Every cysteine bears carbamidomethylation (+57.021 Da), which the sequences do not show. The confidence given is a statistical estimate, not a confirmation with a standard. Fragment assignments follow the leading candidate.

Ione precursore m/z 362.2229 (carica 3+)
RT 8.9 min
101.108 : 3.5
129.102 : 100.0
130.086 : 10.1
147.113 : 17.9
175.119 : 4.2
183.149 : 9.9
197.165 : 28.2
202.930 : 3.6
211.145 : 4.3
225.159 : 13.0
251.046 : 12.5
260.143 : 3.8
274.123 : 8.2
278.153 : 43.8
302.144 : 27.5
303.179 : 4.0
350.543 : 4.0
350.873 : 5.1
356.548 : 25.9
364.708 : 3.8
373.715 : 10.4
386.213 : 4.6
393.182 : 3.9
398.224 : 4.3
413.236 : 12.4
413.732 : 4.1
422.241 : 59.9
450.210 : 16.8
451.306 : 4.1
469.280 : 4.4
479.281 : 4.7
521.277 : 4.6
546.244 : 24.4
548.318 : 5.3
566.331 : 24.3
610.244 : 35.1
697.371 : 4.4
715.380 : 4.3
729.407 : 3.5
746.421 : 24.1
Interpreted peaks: 101.108 = a1, 129.102 = y1-H2O, 130.086 = y1-NH3, 147.113 = y1, 183.149 = internal LP-CO, 211.145 = internal LP, 225.159 = b2-NH3, 260.143 = y2-H2O, 278.153 = y2, 356.548 = parent-NH3+++, 364.708 = y6-H2O++, 373.715 = y6++, 393.182 = y3, 413.236 = y7-H2O++, 413.732 = y7-NH3++, 422.241 = y7++, 451.306 = internal PPKK, 469.280 = internal PKKD, 521.277 = y4, 566.331 = internal PPKKD, 697.371 = internal PPKKDM, 729.407 = y6-NH3, 746.421 = y6
Proposed peptide: KLPPKKDMK (99%)
Chemical formula: C49H89N13O12S
Calculated monoisotopic mass: 1083.6474 Da
Taxon: Homo sapiens
Measured neutral mass: 1083.647 Da

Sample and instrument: The material is from Homo sapiens. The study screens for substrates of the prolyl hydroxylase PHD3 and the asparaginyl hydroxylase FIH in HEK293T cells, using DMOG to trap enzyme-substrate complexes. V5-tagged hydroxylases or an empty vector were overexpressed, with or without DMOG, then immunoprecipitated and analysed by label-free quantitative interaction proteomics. Experimental condition: strain: HEK293T; medium: DMEM with 10% fetal calf serum and 2 mM glutamine; method: Q Exactive, HCD, label-free. The proteins underwent trypsin digestion. Fragmentation mode: HCD.